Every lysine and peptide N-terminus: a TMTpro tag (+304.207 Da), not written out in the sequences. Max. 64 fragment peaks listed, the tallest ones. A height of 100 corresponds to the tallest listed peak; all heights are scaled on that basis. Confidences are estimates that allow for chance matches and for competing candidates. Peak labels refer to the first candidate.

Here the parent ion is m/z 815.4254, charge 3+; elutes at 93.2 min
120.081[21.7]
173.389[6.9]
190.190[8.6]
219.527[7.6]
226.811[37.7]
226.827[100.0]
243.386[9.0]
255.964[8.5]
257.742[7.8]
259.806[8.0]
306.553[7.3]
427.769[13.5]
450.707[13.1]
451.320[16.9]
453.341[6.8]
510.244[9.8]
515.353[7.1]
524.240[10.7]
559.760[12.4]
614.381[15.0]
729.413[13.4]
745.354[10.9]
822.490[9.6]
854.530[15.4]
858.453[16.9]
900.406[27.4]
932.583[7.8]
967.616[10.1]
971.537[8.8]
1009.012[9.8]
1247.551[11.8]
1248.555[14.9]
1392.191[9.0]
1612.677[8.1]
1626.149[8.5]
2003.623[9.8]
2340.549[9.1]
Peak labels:
  451.32 y1
  614.38 y2
  729.41 y3
  858.45 y4
  971.54 y5
  900.41 b5
  1247.55 b8
  120.08 F immonium
  1248.56 b8 M+1
Best match: GFEM[Oxidation]DFAELLLEDYK - 99%
Modifications: oxidation on M4 | Molecular formula: C100[13C]14H172N18[15N]4O34S | Calculated monoisotopic mass: 2443.2478 Da | Mass error: +2.7 ppm | Bond coverage: 7 of 14 | Residues the ladder does not order: G1-D5, F6-E8

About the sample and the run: Digestion: trypsin. Measurements were performed with Orbitrap Fusion Lumos as the instrument.